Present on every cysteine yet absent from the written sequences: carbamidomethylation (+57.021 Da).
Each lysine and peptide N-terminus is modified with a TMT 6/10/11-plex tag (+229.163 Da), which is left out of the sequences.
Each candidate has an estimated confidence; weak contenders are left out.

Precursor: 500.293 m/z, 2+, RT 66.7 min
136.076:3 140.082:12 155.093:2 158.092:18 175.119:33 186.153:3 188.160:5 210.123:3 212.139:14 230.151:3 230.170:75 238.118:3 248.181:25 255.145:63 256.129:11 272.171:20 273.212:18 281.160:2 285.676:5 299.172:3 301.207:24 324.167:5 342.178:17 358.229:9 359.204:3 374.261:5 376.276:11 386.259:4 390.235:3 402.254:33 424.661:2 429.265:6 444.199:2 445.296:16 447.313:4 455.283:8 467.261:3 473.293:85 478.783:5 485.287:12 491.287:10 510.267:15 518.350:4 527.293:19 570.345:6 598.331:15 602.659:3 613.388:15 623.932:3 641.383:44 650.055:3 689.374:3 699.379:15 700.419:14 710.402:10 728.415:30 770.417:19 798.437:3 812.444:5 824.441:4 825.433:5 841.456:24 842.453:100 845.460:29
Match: ATAPASPR 99%
Calculated monoisotopic mass: 998.5712 Da; Share of listed intensity explained: 64%; Bonds covered: 7 of 7; From protein: Uncharacterized protein C6orf132 (C6orf132, Q5T0Z8); Protein's organism: Homo sapiens; Stretches of unproven order: none
Assignments: y(1)-NH3 at 158.09, y(1) at 175.12, tag ion at 230.17, int(PAS-H2O) at 238.12, y(2)-NH3 at 255.15, int(PAS) at 256.13, y(2) at 272.17, a(1) at 273.21, b(1) at 301.21, y(3)-NH3 at 342.18, y(3) at 359.20, a(2) at 374.26, b(2) at 402.25, a(3) at 445.30, b(3)-H2O at 455.28, b(3) at 473.29, parent-H2O++ at 491.29, y(5)-NH3 at 510.27, y(5) at 527.29, b(4) at 570.35, y(6) at 598.33, a(5) at 613.39, b(5) at 641.38, y(7) at 699.38, a(6) at 700.42, b(6)-H2O at 710.40, b(6) at 728.42

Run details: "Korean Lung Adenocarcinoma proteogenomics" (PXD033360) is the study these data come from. Species: Homo sapiens. Recorded for this sample: material: lung tissue; clinical group: never-smoker lung adenocarcinoma without EGFR or ALK alteration; extract: tryptic peptides, high-pH reversed-phase fraction, global proteome; fraction: 4. Digestion protease: trypsin. Which instrument and fragmentation? Q Exactive and HCD.